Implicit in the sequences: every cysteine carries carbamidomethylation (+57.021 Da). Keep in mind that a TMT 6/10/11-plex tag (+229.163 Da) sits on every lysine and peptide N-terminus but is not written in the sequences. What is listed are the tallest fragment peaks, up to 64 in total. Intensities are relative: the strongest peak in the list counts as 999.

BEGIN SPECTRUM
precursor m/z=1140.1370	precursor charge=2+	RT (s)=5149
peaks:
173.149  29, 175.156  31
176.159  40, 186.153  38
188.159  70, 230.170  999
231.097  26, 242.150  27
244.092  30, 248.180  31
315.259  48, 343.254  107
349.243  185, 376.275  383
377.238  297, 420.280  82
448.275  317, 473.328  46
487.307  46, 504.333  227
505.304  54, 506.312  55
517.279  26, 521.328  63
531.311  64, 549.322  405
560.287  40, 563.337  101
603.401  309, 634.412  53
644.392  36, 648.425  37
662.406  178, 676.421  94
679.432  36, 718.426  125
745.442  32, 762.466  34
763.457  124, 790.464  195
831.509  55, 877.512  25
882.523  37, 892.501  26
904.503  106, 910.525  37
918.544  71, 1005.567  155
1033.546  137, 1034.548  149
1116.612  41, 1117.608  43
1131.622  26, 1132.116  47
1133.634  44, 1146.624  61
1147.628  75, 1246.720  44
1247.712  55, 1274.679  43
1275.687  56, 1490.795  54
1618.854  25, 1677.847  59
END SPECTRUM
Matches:
  FATLQNELQSSLDVQK, 0.99
Mods: only the fixed ones | Calculated mass: 2278.2575 Da | Share of listed intensity explained: 78% | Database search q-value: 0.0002
Fragment assignments: 230.170 (intact tag), 549.322 (b3), 376.275 (y1), 448.275 (b2), 603.401 (y3), 377.238 (b1), 504.333 (y2), 790.464 (b5), 349.243 (a1), 662.406 (b4), 1005.567 (y7), 1034.548 (b7 M+1), 1033.546 (b7), 718.426 (y4), 904.503 (b6), 420.280 (a2), 1147.628 (b8 M+1), 918.544 (y6), 531.311 (b3-H2O), 521.328 (a3), 1146.624 (b8), 831.509 (y5), 634.412 (a4), 1132.116 (precursor-NH3^2 M+1), 487.307 (y2-NH3), 1246.720 (y9), 1133.634 (y8), 1117.608 (y8-NH3 M+1), 1116.612 (y8-NH3), 644.392 (b4-H2O), 762.466 (a5), 244.092 (int(NE)), 242.150 (int(LQ)), 1131.622 (precursor-NH3^2)

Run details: The study's record names Homo sapiens and Mus musculus. Sample conditions: method: TMT isobaric labelling, high pH reversed-phase fractionation, nanoLC-MS/MS DDA; fraction: fraction 3. Cleaved with trypsin. The fragmentation method was HCD.